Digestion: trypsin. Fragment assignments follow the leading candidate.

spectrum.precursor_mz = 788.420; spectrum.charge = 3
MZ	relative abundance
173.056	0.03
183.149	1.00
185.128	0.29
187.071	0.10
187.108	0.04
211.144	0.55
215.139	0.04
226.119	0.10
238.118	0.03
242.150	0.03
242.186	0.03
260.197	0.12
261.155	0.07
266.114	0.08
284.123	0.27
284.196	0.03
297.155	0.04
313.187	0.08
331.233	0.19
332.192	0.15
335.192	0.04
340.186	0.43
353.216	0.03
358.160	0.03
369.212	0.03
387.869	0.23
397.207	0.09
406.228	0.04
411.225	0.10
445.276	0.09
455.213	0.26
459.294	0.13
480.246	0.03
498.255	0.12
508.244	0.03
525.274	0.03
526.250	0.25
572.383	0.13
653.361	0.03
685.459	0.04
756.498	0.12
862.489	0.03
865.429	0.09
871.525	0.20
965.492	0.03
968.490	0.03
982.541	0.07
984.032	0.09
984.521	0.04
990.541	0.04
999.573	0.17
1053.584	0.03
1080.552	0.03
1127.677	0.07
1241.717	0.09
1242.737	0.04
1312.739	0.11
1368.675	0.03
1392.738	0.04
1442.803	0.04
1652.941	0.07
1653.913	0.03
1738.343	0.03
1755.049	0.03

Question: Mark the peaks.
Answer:
- 260.197: y2 +LK
- 331.233: y3 +A
- 459.294: y4 +Q
- 572.383: y5 +L
- 685.459: y6 +L
- 756.498: y7 +A
- 871.525: y8 +D
- 999.573: y9 +Q
- 1127.677: y10 +K
- 1241.717: y11 +N
- 984.032: y18^2
- 187.071: b2 +DA
- 284.123: b3 +P
- 397.207: b4 +L
- 526.250: b5 +E
- 242.186: y2-H2O
- 266.114: b3-H2O
- 508.244: b5-H2O
- 369.212: a4
- 498.255: a5
- 313.187: int. LQA
- 340.186: int. PLE
- 358.160: int. LED
- 411.225: int. APLE
- 455.213: int. PLED
- 525.274: int. PLEAN
- 653.361: int. PLEANK
- 984.521: y18^2 13C
- 1242.737: y11 13C

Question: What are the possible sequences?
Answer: {"DAPLEDAPLEANKQDALLQALK": "high, 99%"}

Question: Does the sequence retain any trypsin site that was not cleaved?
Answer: 1, on the C-terminal side of K13.

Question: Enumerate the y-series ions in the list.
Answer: y2, y3, y4, y5, y6, y7, y8, y9, y10, y11 and y18.

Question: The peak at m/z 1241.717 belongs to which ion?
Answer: The ion observed at m/z 1241.717 is y11. It represents the last 11 residues (NKQDALLQALK), charge 1+.

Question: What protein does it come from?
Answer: Flagellar biosynthesis protein FlhF (flhF, O25679, Helicobacter pylori), residues 116 to 137.